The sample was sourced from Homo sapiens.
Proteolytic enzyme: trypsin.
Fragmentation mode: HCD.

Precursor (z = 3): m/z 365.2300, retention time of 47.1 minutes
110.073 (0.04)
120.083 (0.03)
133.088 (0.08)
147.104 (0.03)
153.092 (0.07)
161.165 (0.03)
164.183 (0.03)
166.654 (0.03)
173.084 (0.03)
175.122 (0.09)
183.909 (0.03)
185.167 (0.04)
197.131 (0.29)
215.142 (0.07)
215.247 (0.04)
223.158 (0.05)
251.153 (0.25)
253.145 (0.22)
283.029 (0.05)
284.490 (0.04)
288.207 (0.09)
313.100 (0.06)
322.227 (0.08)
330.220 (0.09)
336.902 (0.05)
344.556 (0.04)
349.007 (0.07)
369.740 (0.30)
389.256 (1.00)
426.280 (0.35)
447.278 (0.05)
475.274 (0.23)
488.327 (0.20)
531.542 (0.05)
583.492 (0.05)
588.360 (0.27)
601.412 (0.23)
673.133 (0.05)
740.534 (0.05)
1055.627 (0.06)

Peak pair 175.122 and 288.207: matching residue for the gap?
Peak-to-peak difference 113.085; matches leucine or isoleucine (L/I), residue mass 113.084.

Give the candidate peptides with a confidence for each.
ELLHLVTLR - 0.99

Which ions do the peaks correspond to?
y1 175.12
y2 288.21
y3 389.26
y4 488.33
y5 601.41
y6++ 369.74
y7++ 426.28
b4-H2O 475.27
b5-H2O 588.36
a2 215.14
LH-CO internal 223.16
LH internal 251.15
imm H 110.07

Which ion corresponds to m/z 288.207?
m/z 288.207 = y2; the last 2 residues (LR), charge 1+.

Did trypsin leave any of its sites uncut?
The peptide contains none.

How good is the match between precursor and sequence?
Error in ppm: +2.4 (calculated m/z 365.2291).